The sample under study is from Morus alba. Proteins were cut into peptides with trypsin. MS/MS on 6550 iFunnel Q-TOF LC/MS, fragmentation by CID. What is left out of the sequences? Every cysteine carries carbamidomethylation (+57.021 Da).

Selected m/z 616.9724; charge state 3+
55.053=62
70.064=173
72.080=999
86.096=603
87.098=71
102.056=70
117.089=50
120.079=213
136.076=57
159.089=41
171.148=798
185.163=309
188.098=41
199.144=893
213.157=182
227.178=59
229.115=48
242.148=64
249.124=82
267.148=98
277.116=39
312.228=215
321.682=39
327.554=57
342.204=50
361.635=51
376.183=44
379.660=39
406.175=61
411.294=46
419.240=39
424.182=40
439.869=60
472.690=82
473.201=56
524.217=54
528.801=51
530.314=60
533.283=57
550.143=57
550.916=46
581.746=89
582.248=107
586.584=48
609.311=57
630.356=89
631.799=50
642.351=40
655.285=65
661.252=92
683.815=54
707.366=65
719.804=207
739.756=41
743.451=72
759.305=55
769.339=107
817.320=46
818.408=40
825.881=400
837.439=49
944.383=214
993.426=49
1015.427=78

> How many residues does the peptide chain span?
15 residues in total.

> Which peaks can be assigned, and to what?
Imm-P	70.064
Imm-V	72.080
Imm-L/I	86.096
Imm-L/I 13C	87.098
Imm-E	102.056
Imm-F	120.079
a2	171.148
internal VL-CO	185.163
b2	199.144
internal VL	213.157
internal EF-CO	249.124
internal EF	277.116
b3	312.228
internal LVE	342.204
internal VEF	376.183
b4	411.294
y9²⁺	581.746
y9²⁺ 13C	582.248
y10²⁺	655.285
y5	661.252
y11²⁺	719.804
y12²⁺	769.339
y13²⁺	825.881
y7	944.383
y8	1015.427

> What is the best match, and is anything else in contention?
VVLVEFFAPWCGHCK
Match confidence: 99%
Close rivals: none